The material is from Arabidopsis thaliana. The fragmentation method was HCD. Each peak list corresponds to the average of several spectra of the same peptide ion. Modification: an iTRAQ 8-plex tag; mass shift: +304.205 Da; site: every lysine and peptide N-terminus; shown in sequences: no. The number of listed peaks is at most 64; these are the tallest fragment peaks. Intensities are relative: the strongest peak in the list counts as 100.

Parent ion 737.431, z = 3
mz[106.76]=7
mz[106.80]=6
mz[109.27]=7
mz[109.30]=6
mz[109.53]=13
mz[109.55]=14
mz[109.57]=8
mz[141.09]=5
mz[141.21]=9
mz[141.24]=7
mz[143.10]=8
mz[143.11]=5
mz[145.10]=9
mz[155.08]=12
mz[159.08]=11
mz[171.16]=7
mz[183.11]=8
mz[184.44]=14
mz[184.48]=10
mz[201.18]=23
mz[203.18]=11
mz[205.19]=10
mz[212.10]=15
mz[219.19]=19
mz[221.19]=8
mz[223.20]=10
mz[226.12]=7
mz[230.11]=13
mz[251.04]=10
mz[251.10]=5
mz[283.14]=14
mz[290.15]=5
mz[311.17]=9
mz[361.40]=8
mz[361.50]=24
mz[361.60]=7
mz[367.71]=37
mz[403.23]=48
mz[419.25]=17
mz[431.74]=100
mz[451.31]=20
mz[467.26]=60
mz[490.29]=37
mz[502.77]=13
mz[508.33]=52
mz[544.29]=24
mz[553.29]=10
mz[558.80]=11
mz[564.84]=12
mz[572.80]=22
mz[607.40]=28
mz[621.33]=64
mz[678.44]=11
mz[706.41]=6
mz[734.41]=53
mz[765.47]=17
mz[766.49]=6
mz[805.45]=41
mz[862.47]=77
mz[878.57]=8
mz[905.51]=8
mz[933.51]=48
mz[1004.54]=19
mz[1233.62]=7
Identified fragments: [(159.08, "internal TG"), (212.10, "internal ATG-H2O"), (230.11, "internal ATG"), (419.25, "b1"), (451.31, "y1"), (490.29, "b2"), (508.33, "y2"), (607.40, "y3"), (621.33, "b3"), (678.44, "y4"), (706.41, "a4"), (734.41, "b4"), (765.47, "y5"), (766.49, "y5+i"), (805.45, "b5"), (862.47, "b6"), (878.57, "y6"), (905.51, "a7"), (933.51, "b7"), (1004.54, "b8")]
ID: NAMLAGAATGAVLSAVGK [99%]
Calculated mass: 2209.2714 Da; Protein: Outer envelope pore protein 16-1, chloroplastic (OEP161, Q9ZV24); Protein's organism: Arabidopsis thaliana; Order not shown by the fragments: T9-V12